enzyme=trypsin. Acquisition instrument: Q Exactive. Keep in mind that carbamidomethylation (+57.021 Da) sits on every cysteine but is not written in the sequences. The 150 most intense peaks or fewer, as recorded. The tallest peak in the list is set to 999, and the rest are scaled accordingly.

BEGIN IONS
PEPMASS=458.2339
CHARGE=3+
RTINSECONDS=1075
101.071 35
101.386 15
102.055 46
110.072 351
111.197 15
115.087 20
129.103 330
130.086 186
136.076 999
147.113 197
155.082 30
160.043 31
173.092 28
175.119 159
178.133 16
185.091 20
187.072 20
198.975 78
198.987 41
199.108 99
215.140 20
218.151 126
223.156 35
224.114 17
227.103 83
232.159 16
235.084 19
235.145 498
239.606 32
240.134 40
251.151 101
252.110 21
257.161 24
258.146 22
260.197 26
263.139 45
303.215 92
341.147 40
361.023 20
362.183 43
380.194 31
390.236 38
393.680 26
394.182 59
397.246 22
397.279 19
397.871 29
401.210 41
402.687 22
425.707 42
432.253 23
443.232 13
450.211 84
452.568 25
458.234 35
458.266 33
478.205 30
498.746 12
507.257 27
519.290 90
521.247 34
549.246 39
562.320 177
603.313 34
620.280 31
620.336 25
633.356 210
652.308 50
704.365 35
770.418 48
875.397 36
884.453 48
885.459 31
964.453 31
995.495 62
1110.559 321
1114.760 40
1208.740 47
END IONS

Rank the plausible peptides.
  VYPENHAATTAAK [almost certain, 99%]

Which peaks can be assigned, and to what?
{"102.055": "imm. E", "110.072": "imm. H", "129.103": "y1-H2O", "130.086": "y1-NH3", "136.076": "imm. Y", "147.113": "y1", "155.082": "internal AT-H2O", "173.092": "internal AT", "199.108": "internal PE-CO", "218.151": "y2", "224.114": "internal NH-CO", "227.103": "internal PE", "235.145": "a2", "252.110": "internal NH", "263.139": "b2", "341.147": "internal PEN", "390.236": "y4", "394.182": "internal NHAA", "458.234": "p+++", "478.205": "internal PENH", "498.746": "y10-NH3++", "507.257": "y10++", "549.246": "internal PENHA", "562.320": "y6", "620.280": "internal PENHAA", "633.356": "y7", "770.418": "y8", "884.453": "y9", "885.459": "y9 13C", "995.495": "y10-H2O", "1110.559": "y11"}

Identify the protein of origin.
2-hydroxyacyl-CoA dehydratase subunit D (fldB, A0A0B7GS50, Treponema phagedenis), residues 66 to 78.

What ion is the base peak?
The peak at m/z 136.076 is assigned to imm. Y, which represents the immonium ion of tyrosine.

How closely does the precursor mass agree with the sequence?
Theoretical m/z = 458.2334, thus error = +1.2 ppm.